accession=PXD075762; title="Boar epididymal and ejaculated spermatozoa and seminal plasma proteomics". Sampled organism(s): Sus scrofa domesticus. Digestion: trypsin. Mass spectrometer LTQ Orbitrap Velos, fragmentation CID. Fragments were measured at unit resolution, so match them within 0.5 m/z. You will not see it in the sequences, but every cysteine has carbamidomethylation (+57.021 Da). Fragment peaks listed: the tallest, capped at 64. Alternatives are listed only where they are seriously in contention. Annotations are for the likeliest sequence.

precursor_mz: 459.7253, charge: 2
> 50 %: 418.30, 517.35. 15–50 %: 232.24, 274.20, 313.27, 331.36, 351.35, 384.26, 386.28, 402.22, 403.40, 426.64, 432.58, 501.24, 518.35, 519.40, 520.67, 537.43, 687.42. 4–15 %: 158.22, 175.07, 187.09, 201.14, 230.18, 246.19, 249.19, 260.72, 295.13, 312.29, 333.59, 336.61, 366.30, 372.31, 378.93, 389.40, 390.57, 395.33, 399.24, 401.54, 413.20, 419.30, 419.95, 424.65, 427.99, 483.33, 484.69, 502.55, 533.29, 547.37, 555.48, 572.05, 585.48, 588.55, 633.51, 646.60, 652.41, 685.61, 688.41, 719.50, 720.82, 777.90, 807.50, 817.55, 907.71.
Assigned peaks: 175.07: y1; 187.09: b2; 232.24: y2; 246.19: a3; 274.20: b3; 313.27: b4-18; 384.26: b5-18; 386.28: y8-18^2+; 395.33: y8^2+; 402.22: b5; 418.30: y3; 419.30: y3 isotope; 483.33: b6-18; 501.24: b6; 517.35: y4; 518.35: y4 isotope; 588.55: y5; 687.42: b7; 688.41: b7 isotope
Plausible peptides:
1. [Acetyl]-SGSGAVWGR - almost certain
Modified residues: acetylation on the N-terminus; Calculated mass: 917.4355 Da; Precursor mass error: +0.6 ppm; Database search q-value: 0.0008; Order taken from the database: none